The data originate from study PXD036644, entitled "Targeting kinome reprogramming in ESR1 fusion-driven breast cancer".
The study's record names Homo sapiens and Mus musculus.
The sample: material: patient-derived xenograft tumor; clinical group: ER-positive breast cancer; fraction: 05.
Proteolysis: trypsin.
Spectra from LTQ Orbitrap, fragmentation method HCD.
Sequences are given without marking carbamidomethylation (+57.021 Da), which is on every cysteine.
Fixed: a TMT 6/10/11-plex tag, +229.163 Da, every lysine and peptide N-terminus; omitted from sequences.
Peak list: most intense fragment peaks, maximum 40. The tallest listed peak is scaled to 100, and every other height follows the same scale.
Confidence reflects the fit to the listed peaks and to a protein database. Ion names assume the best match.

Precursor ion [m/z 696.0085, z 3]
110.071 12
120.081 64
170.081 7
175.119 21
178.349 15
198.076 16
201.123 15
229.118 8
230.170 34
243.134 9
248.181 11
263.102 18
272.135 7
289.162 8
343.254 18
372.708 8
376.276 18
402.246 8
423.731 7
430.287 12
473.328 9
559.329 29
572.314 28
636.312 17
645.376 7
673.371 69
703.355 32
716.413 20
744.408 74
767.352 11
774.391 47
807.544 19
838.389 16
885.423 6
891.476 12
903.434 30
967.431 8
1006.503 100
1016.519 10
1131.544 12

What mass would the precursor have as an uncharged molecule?
2085.004 Da, i.e. (m/z − 1.00728) × 3.

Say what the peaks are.
175.119 -> y1+ +R, 289.162 -> y2+ +N, 402.246 -> y3+ +L, 636.312 -> y5+ +SM(+15.99), 767.352 -> y6+ +M, 838.389 -> y7+ +A, 967.431 -> y8+ +E, 343.254 -> b1+ +L, 430.287 -> b2+ +S, 559.329 -> b3+ +E, 673.371 -> b4+ +N, 744.408 -> b5+ +A, 891.476 -> b6+ +F, 1006.503 -> b7+ +D, 272.135 -> y2-NH3+, 572.314 -> y5-CH4SO+, 703.355 -> y6-CH4SO+, 774.391 -> y7-CH4SO+, 903.434 -> y8-CH4SO+, 1016.519 -> y9-CH4SO+, 1131.544 -> y10-CH4SO+, 645.376 -> a4+, 716.413 -> a5+, 201.123 -> int(DL-CO), 229.118 -> int(DL), 243.134 -> int(LE), 263.102 -> int(FD), 120.081 -> imm(F), 230.170 -> cleaved tag

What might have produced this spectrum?
LSENAFDLEAMSM(+15.99)LNR, 0.95

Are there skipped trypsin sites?
No missed sites.

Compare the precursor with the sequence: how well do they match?
-1.8 ppm, based on a calculated m/z of 696.0097.

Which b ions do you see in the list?
b1, b2, b3, b4, b5, b6 and b7.

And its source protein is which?
Protein SON (SON, P18583, Homo sapiens), residues 2237 to 2252; number of other genes with the same peptide: 1.